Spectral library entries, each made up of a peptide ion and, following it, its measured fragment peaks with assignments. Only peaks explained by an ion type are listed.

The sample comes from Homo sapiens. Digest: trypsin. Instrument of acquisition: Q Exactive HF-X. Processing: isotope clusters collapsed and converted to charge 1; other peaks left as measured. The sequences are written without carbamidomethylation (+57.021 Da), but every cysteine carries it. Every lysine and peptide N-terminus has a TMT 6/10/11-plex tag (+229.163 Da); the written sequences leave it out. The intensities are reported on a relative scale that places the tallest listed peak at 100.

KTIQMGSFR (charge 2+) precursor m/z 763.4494
101.071 / 2.3 [Q immonium]
112.087 / 2.5 [R-NH3 immonium]
120.081 / 3.8 [F immonium]
158.093 / 4.0 [y1-NH3]
175.119 / 15.5 [y1]
230.171 / 33.2 [whole tag]
305.162 / 1.8 [y2-NH3]
587.430 / 4.1 [b1]
688.478 / 3.1 [b2]
754.448 / 2.1 [precursor-H2O^2]
801.562 / 3.4 [b3]
838.426 / 1.7 [y7]
929.621 / 8.6 [b4]
939.474 / 4.4 [y8]
1032.669 / 2.6 [a5]
1060.662 / 3.9 [b5]
1117.682 / 5.2 [b6]
1176.722 / 3.7 [a7]
1186.704 / 2.4 [b7-H2O]
1204.716 / 6.7 [b7]
1525.897 / 100.0 [precursor]
Match probability: 0.99

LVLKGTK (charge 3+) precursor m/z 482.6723
230.171 / 100.0 [whole tag]
315.260 / 13.1 [a1]
343.255 / 29.0 [b1]
376.277 / 22.3 [y1]
442.324 / 22.8 [b2]
534.346 / 15.4 [y3]
555.409 / 6.0 [b3]
891.605 / 7.3 [y4]
912.667 / 4.3 [b4]
1004.689 / 12.2 [y5]
1103.759 / 19.2 [y6]
Match probability: 0.98

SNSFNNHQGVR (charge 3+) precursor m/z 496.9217
110.072 / 92.8 [H immonium]
112.087 / 27.1 [R-NH3 immonium]
120.081 / 95.3 [F immonium]
157.109 / 37.1 [y1-H2O]
158.093 / 29.6 [y1-NH3]
175.119 / 100.0 [y1]
230.171 / 49.8 [whole tag]
252.109 / 10.5 [int(NH)]
256.178 / 19.0 [y2-H2O]
266.126 / 8.0 [int(HQ)]
298.668 / 19.9 [y5^2]
317.203 / 17.8 [b1]
331.210 / 54.5 [y3]
403.251 / 6.6 [a2]
431.247 / 46.4 [b2]
441.259 / 8.8 [y4-H2O]
442.242 / 24.0 [y4-NH3]
459.269 / 43.1 [y4]
490.283 / 22.0 [a3]
500.267 / 11.7 [b3-H2O]
515.750 / 9.0 [b7^2]
518.279 / 94.4 [b3]
596.328 / 21.2 [y5]
637.351 / 12.5 [a4]
665.345 / 19.0 [b4]
710.372 / 10.8 [y6]
779.391 / 27.4 [b5]
824.414 / 8.5 [y7]
893.434 / 10.8 [b6]
Match probability: 0.99

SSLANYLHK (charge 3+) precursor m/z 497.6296
110.072 / 59.8 [H immonium]
136.076 / 83.8 [Y immonium]
158.093 / 2.6 [int(AN-CO)]
186.088 / 3.7 [int(AN)]
223.156 / 2.6 [int(LH-CO)]
230.171 / 100.0 [whole tag]
251.151 / 3.4 [int(LH)]
317.203 / 4.4 [b1]
376.239 / 5.1 [a2]
376.277 / 81.5 [y1]
404.235 / 15.8 [b2]
489.325 / 9.2 [a3]
513.336 / 94.7 [y2]
517.320 / 31.9 [b3]
560.361 / 3.5 [a4]
588.357 / 39.8 [b4]
626.421 / 9.5 [y3]
674.405 / 9.3 [a5]
702.401 / 68.1 [b5]
837.470 / 3.3 [a6]
865.465 / 3.8 [b6]
Match probability: 0.99